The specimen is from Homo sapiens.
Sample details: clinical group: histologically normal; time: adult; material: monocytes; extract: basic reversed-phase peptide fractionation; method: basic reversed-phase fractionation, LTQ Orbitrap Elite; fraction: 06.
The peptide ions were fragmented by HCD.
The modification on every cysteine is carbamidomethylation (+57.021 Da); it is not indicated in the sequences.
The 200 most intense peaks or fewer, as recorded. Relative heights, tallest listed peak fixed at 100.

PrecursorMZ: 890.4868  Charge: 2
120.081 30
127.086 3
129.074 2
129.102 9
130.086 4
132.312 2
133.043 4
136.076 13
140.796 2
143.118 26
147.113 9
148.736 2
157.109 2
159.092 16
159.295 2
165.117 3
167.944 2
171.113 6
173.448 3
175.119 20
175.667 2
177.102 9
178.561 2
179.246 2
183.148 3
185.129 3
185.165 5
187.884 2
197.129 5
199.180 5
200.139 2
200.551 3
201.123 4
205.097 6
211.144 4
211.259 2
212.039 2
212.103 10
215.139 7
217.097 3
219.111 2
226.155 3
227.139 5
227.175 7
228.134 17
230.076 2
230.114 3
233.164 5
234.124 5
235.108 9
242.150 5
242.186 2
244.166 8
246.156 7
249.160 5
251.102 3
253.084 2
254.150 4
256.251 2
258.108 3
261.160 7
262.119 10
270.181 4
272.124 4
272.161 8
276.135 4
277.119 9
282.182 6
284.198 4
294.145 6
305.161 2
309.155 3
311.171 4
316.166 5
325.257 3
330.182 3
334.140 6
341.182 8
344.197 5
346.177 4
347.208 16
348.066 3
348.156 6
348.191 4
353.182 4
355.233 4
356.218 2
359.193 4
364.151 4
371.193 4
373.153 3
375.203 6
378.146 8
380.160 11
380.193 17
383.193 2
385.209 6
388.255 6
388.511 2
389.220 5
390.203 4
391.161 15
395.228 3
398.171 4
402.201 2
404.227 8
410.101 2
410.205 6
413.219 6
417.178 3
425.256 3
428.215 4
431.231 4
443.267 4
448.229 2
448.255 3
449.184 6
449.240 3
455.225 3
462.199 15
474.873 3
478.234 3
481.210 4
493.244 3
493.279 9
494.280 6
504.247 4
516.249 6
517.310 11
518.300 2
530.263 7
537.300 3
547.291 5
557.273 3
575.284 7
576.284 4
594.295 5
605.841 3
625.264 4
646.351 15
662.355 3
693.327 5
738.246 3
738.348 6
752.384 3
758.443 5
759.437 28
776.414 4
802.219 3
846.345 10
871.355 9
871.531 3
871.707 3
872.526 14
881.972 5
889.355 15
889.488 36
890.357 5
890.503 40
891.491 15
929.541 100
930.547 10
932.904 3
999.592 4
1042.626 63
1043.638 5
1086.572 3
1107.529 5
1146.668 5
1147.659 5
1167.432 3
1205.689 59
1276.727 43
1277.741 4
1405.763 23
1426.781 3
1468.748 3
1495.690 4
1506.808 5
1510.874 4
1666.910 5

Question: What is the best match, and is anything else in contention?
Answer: IGGFEAYLGLLELSAAR (prob. 0.99)

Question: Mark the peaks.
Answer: 120.081 (Imm-F), 136.076 (Imm-Y), 143.118 (a2+), 157.109 (y1-H2O+), 171.113 (b2+), 175.119 (y1+), 177.102 (int GF-CO), 199.180 (int LL-CO), 200.139 (a3+), 201.123 (int LS), 205.097 (int GF), 212.103 (int SAA-H2O), 227.175 (int LL), 228.134 (b3+), 230.114 (int SAA), 235.108 (int AY), 246.156 (y2+), 254.150 (int LSA-H2O), 262.119 (int GGF), 272.161 (int LSA), 277.119 (int FE), 284.198 (int LGL), 334.140 (int GFE), 347.208 (a4+), 348.156 (int FEA), 348.191 (int AYL), 356.218 (int LLE), 364.151 (int EAY), 375.203 (b4+), 391.161 (int GGFE), 404.227 (y4+), 504.247 (b5+), 517.310 (y5+), 547.291 (a6+), 557.273 (b6-H2O+), 575.284 (b6+), 576.284 (b6+ isotope), 646.351 (y6+), 738.348 (b7+), 759.437 (y7+), 872.526 (y8+), 881.972 (precursor-NH3++), 929.541 (y9+), 930.547 (y9+ isotope), 1042.626 (y10+), 1043.638 (y10+ isotope), 1205.689 (y11+), 1276.727 (y12+), 1405.763 (y13+)

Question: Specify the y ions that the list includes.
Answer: y1, y2, y4, y5, y6, y7, y8, y9, y10, y11, y12 and y13.